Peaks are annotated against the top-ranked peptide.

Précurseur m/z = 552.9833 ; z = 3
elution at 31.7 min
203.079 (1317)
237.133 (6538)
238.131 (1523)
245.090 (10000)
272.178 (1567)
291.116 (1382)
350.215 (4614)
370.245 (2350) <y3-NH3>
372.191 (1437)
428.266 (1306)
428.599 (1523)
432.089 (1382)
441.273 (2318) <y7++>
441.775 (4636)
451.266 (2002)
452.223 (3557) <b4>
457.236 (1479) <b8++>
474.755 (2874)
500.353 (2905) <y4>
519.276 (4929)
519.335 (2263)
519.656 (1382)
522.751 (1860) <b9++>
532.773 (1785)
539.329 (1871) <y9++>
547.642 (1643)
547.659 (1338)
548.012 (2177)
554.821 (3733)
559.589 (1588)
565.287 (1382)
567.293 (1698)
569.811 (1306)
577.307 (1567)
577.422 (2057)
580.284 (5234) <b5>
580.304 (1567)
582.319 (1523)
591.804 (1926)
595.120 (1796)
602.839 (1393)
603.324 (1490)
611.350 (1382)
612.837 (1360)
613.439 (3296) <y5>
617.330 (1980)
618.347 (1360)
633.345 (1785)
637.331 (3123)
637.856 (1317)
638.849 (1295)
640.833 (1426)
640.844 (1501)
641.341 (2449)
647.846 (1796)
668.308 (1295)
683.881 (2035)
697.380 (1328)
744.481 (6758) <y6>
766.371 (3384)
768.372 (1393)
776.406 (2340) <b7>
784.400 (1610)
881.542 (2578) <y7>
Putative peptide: HSNLQPVHMILVLR [fairly confident, 90%]
Modified residues: none | Calculated monoisotopic mass: 1655.9294 Da | Error: -0.8 ppm | Explained intensity: 25% | Precursor neutral mass: 1655.928 Da | Stretches of unproven order: H1-L4, P6-V7, L11-R14

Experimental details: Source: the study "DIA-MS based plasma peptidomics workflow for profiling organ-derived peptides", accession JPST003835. The biological source of the sample is Mus musculus. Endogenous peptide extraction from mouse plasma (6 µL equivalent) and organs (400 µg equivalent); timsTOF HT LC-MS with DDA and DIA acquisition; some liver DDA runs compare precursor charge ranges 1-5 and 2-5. The sample: material: kidney; extract: endogenous peptide extract. Measurement was carried out with no protease digestion. The mass spectrometer was timsTOF HT.